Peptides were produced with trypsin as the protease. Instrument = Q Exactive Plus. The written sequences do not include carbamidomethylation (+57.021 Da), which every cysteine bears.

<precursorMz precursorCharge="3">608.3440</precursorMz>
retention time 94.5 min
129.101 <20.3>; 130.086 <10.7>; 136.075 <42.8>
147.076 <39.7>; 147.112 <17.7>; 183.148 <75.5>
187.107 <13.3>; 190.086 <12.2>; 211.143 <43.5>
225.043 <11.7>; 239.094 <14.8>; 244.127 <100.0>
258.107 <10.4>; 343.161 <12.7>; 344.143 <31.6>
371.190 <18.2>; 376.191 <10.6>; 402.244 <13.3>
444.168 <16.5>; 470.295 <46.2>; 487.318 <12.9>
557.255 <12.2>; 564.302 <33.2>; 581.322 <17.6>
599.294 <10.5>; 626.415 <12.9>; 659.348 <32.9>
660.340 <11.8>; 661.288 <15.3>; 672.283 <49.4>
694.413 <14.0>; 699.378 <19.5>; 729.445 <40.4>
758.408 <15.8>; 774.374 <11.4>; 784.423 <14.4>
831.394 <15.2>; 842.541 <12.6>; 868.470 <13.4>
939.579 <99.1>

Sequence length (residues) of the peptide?
Peptide length = 16 residues.

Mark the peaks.
m/z 939.579: y8
m/z 672.283: b6
m/z 470.295: y8++
m/z 729.445: y6
m/z 344.143: b3
m/z 129.101: y1-H2O
m/z 371.190: internal LEQ
m/z 147.112: y1
m/z 581.322: internal PLLEQ
m/z 444.168: internal DDVN
m/z 694.413: internal PLLEQL
m/z 487.318: y4
m/z 343.161: internal NDI
m/z 842.541: y7
m/z 557.255: b5
m/z 130.086: y1-NH3

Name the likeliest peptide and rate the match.
#1 IDDVNDIVPLLEQLVK | secure, 99%

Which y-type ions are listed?
y1, y4, y6, y7 and y8.

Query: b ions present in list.
b3, b5 and b6.